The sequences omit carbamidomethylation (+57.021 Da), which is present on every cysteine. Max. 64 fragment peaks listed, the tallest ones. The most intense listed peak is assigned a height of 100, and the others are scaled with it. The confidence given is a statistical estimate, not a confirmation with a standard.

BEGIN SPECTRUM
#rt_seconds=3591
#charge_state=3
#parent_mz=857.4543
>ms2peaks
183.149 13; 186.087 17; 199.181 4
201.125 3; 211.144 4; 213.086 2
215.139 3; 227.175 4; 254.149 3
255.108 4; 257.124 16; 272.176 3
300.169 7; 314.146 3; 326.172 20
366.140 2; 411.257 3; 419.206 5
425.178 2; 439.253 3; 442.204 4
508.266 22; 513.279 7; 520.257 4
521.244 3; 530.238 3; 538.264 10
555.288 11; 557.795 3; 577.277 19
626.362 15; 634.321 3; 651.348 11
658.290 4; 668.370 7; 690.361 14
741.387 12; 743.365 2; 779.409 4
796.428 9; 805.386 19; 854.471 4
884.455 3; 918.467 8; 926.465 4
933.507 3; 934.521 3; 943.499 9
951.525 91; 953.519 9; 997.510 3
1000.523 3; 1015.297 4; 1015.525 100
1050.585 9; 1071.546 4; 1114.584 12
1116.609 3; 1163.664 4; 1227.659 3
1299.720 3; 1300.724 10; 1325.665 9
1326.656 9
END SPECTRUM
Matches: {"NAAGQLLQFGANGTLVPLDLGTPM(ox)R": "confident"}
Formula: C112H184N32O35S | Precursor error: +3.4 ppm | Explained intensity: 85% | Backbone bonds with an ion: 19 of 24 | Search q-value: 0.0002
Ions assigned:
183.15	int. PL-CO
186.09	b2
199.18	int. LL-CO
211.14	int. PL
215.14	int. TL
227.18	int. LL
257.12	b3
314.15	b4
326.17	int. PLD
411.26	int. TLVP
419.21	y3
425.18	b5-NH3
439.25	int. PLDL
442.20	b5
508.27	y9++
513.28	y5-CH4SO
520.26	y4
538.26	b6-NH3
555.29	b6
557.80	y10++
577.28	y5
626.36	y6-CH4SO
651.35	b7-NH3
668.37	b7
690.36	y6
741.39	y14-H2O++
779.41	b8-NH3
796.43	b8
805.39	y7
854.47	y8-CH4SO
918.47	y8
926.47	b9-NH3
943.50	b9
951.53	y9-CH4SO
997.51	y9-H2O
1000.52	b10
1015.53	y9
1071.55	b11
1114.58	y10
1227.66	y11
1325.67	b14-H2O
1326.66	b14-NH3

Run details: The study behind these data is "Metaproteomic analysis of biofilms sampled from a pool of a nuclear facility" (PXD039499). Conditions of this sample: organism: biofilm bacterial community (Sphingomonas, Caulobacter, Acidovorax); material: biofilm scraped from pool wall; setting: storage pool for radioactive materials in a nuclear facility. Enzymatic digestion was performed using trypsin. Data acquired on Q Exactive HF.